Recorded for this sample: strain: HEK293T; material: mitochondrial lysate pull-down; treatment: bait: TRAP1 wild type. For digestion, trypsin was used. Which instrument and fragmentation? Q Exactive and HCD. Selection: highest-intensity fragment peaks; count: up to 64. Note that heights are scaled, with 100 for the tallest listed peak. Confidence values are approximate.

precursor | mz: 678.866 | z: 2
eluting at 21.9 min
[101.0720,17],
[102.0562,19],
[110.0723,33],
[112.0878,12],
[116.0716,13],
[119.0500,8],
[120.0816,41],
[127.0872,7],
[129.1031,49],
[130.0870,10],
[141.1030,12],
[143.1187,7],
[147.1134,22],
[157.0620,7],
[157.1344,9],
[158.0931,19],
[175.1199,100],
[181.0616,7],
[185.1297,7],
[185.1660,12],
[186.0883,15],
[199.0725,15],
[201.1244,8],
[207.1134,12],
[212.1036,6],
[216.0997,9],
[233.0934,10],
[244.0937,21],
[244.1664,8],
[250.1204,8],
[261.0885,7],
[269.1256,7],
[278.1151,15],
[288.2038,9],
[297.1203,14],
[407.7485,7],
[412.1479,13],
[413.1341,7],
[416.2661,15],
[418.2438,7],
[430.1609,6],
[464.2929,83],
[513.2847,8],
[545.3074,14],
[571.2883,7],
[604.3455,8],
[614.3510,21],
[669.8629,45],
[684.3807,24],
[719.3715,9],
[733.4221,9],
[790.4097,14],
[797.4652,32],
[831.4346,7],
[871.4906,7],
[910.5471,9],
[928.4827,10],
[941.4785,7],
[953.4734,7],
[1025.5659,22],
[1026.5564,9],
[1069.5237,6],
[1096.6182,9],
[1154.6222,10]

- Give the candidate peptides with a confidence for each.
  ENADIIREQIR, probability 99%

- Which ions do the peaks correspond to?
  101.07: immonium Q, 102.06: a1, 112.09: immonium R-NH3, 158.09: y1-NH3, 175.12: y1, 186.09: NA internal, 216.10: a2, 244.09: b2, 288.20: y2, 297.12: b3-H2O, 407.75: y6 2+, 412.15: b4-H2O, 413.13: b4-NH3, 416.27: y3, 430.16: b4, 464.29: y7 2+, 513.28: y8-NH3 2+, 545.31: y4, 614.35: y10 2+, 669.86: parent-H2O 2+, 684.38: y5-NH3, 797.47: y6-NH3, 910.55: y7-NH3, 941.48: b8, 1025.57: y8-NH3, 1069.52: b9, 1096.62: y9-NH3

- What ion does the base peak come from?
  The ion y1 accounts for m/z 175.1199: the last residue (R), charge 1+.

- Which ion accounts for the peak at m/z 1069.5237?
  m/z 1069.5237 represents b9, namely the first 9 residues (ENADIIREQ), charge 1+.